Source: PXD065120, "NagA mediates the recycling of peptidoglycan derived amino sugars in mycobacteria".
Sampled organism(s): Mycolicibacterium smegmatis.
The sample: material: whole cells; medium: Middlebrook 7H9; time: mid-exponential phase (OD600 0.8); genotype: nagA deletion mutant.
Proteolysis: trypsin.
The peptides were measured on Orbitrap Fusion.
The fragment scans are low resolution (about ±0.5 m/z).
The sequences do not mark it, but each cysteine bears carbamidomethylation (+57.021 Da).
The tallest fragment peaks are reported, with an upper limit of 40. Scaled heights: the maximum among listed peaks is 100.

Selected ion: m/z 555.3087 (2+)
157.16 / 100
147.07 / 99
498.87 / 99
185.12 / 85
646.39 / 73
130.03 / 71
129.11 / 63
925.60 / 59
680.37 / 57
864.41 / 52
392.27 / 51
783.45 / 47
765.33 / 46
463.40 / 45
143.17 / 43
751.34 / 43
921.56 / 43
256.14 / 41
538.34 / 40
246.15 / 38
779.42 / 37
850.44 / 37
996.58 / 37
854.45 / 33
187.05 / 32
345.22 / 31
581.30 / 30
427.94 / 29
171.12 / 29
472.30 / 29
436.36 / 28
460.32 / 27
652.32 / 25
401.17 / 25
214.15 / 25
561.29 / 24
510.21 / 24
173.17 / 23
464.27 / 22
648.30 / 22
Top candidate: IAAAHWDVVK (confident)
Modified residues: none | Formula: C52H80N14O13 | Monoisotopic mass: 1108.6029 Da | Mass error: -0.1 ppm | Intensity explained: 63% | Cleavages seen: 9 of 9 | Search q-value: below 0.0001 | From protein: PgPepO oligopeptidase Metallo peptidase MEROPS family M13 (MSMEI_0227, I7FCS2) | Location: 215-224 | Residues whose order the peaks leave open: none
What each peak is: 147.07 = y1; 246.15 = y2; 345.22 = y3; 460.32 = y4; 646.39 = y5; 783.45 = y6; 392.27 = y6^2; 854.45 = y7; 427.94 = y7^2; 925.60 = y8; 463.40 = y8^2; 996.58 = y9; 498.87 = y9^2; 185.12 = b2; 256.14 = b3; 464.27 = b5; 765.33 = b7; 864.41 = b8; 129.11 = y1-H2O; 157.16 = a2; 436.36 = a5